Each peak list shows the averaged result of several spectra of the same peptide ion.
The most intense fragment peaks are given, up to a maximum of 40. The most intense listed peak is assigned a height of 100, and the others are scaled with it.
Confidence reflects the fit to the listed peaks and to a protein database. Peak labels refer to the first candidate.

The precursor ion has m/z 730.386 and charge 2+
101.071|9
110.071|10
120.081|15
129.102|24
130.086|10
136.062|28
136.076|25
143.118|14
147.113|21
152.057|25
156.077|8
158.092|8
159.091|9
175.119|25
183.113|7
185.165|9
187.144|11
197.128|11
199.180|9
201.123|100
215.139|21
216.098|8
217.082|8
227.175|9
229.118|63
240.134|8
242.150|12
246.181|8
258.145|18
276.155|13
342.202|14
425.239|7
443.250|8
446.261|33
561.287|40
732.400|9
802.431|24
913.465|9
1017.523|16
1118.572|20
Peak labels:
y1	147.11
y2	276.16
y4	446.26
y5	561.29
y8	802.43
y10	1017.52
y11	1118.57
b2	229.12
b3	342.20
b4	443.25
y1-18	129.10
y1-17	130.09
y2-18	258.15
y9-17	913.47
b4-18	425.24
a2	201.12
int IT-28	187.14
int IT-18	197.13
int II-28	199.18
int IT	215.14
int SQ	216.10
int II	227.18
int AGL	242.15
Q immonium	101.07
Best match: DIITSQAGLN(deam)GIEK
Estimated probability: 0.99
Formula: C62H106N16O24; Theoretical neutral mass: 1458.7566 Da

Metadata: Organism: Escherichia coli. MS2 fragmentation method: HCD.